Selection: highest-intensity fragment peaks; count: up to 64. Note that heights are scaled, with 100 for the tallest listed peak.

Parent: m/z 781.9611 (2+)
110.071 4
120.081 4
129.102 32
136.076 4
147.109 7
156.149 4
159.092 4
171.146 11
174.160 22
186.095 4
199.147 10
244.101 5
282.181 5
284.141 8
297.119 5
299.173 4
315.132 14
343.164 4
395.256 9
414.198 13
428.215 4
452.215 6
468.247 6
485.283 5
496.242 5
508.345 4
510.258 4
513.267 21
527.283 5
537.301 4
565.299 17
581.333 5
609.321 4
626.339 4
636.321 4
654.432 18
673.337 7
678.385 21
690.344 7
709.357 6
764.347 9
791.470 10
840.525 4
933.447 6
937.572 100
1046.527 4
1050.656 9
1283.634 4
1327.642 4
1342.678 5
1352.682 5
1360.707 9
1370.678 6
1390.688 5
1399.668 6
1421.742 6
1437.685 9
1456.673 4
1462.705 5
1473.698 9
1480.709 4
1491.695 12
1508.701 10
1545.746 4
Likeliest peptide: VVENAIPGEPAIIIK [90%]
Mods: none
Backbone bonds with an ion: 4 of 14
Explained peaks: 129.102 [y1-H2O] | 199.147 [b2] | 282.181 [internal-AIP] | 297.119 [internal-ENA-H2O] | 299.173 [internal-NAI] | 315.132 [internal-ENA] | 343.164 [internal-VEN] | 414.198 [internal-VENA] | 428.215 [internal-ENAI] | 452.215 [internal-PGEPA] | 496.242 [b5-NH3] | 513.267 [b5] | 565.299 [internal-PGEPAI] | 609.321 [b6-NH3] | 626.339 [b6] | 840.525 [y8] | 937.572 [y9] | 1050.656 [y10]

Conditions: Proteolytic enzyme: trypsin.